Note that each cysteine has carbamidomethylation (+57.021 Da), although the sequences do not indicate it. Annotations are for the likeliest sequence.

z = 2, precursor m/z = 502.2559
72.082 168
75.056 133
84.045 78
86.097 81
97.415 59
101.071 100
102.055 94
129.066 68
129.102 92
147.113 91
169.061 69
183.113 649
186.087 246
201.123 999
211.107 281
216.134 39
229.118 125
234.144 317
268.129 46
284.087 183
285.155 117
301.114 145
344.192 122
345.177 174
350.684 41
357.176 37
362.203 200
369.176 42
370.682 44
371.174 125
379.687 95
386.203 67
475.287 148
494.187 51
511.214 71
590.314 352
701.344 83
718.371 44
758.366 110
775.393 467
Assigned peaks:
- 72.082: V immonium
- 84.045: E-18 immonium
- 86.097: L/I immonium
- 101.071: Q immonium
- 102.055: a1
- 129.102: y1-18
- 147.113: y1
- 186.087: int GQ
- 201.123: a2
- 211.107: b2-18
- 216.134: y2-18
- 229.118: b2
- 234.144: y2
- 268.129: b3-18
- 285.155: int VGQ
- 301.114: int GQD
- 344.192: y3-18
- 345.177: y3-17
- 350.684: y6-18^2+
- 357.176: int QDI
- 362.203: y3
- 379.687: y7-17^2+
- 475.287: y4
- 511.214: b5-18
- 590.314: y5
- 701.344: y6-17
- 718.371: y6
- 758.366: y7-17
- 775.393: y7
Possible identities:
- EVGQDIQSK | secure
Mods: none; Chemical formula: C41H70N12O17; Calculated monoisotopic mass: 1002.4982 Da; Mass error: -0.9 ppm; Share of listed intensity explained: 77%; Bonds covered: 7 of 8; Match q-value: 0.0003; Precursor neutral mass: 1002.497 Da; Residues the ladder does not order: E1-V2

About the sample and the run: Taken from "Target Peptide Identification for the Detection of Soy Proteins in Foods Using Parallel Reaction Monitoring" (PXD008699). Sample species: Glycine max. The sample: material: seed (soy ingredient); extract: Tris-HCl urea DTT PVPP buffer, tryptic digest. Proteins were subjected to digestion with trypsin. These are HCD spectra acquired on Q Exactive.